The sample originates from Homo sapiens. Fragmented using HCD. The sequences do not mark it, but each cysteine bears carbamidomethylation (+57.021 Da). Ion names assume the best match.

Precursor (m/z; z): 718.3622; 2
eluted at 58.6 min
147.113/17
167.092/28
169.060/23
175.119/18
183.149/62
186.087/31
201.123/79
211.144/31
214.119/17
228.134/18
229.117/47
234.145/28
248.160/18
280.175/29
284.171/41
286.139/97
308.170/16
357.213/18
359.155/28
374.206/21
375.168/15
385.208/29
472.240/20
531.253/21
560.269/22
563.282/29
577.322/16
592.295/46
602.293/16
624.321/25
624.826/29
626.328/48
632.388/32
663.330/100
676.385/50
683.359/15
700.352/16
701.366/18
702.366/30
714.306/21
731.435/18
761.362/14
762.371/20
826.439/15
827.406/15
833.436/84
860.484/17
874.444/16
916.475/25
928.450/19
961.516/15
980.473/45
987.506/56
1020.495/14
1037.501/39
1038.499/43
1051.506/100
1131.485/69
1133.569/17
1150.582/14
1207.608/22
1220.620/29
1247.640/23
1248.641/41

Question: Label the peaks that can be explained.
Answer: [(147.113, "y1"), (234.145, "y2"), (592.295, "y6"), (663.330, "y7"), (833.436, "y9"), (980.473, "y10"), (1051.506, "y11"), (1150.582, "y12"), (1207.608, "y13"), (229.117, "b2"), (286.139, "b3"), (385.208, "b4"), (916.475, "y10-CH4SO"), (987.506, "y11-CH4SO"), (201.123, "a2"), (357.213, "a4"), (228.134, "internal-GVA"), (359.155, "internal-GSDV"), (375.168, "internal-GVAM[Oxidation]")]

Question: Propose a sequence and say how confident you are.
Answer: {"DIGVAM[Oxidation]GIAGSDVSK": 0.99}

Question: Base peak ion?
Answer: The m/z 663.330 peak is y7, meaning the last 7 residues (AGSDVSK), charge 1+.

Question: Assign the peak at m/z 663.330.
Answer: The m/z 663.330 peak is y7, meaning the last 7 residues (AGSDVSK), charge 1+.

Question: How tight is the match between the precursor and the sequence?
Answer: Theoretical m/z 718.3585; mass error +5.2 ppm.

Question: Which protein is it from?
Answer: Sodium/potassium-transporting ATPase subunit alpha-1 (ATP1A1, P05023), residues 729 to 743 (not unique: other genes encoding it, 1).